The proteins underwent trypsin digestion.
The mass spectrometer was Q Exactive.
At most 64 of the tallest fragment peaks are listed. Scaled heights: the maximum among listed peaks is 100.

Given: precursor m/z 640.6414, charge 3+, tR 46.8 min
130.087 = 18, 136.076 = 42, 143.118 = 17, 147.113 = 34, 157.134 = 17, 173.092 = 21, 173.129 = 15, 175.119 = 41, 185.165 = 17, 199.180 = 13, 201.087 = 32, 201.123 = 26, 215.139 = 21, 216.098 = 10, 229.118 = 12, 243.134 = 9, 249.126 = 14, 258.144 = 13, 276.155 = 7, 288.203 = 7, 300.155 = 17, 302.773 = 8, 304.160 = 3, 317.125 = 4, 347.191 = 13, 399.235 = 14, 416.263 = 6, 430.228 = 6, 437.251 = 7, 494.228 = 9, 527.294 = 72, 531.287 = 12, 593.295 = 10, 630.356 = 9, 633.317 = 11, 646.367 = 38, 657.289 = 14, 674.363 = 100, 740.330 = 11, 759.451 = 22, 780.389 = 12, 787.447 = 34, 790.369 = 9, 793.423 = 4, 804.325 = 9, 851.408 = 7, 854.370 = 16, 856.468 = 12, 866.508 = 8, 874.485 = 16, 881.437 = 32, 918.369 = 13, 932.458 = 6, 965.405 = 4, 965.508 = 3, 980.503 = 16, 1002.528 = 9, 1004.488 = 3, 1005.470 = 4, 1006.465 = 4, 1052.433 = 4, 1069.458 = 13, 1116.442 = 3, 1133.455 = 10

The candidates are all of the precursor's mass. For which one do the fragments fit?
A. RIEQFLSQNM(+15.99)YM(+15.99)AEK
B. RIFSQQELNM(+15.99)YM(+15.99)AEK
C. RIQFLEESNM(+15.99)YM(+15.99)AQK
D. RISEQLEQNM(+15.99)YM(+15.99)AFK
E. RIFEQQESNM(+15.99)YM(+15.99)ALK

The answer is A, RIEQFLSQNM(+15.99)YM(+15.99)AEK.

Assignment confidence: confident, 99%
Interpreted peaks:
- y1, 147.113
- y2, 276.155
- y3, 347.191
- y4, 494.228
- y5, 657.289
- y6, 804.325
- y7, 918.369
- y9, 1133.455
- b3, 399.235
- b4, 527.294
- b5, 674.363
- b6, 787.447
- b7, 874.485
- b8, 1002.528
- y1-NH3, 130.087
- y2-H2O, 258.144
- y4-CH4SO, 430.228
- y5-CH4SO, 593.295
- y6-CH4SO, 740.330
- y7-CH4SO, 854.370
- y9-CH4SO, 1069.458
- y9-NH3, 1116.442
- b7-H2O, 856.468
- a5, 646.367
- a6, 759.451
- int(AE-CO), 173.092
- int(LS-CO), 173.129
- int(AE), 201.087
- int(LS), 201.123
- int(IE-CO), 215.139
- int(SQ), 216.098
- int(IE), 243.134
- Imm-Y, 136.076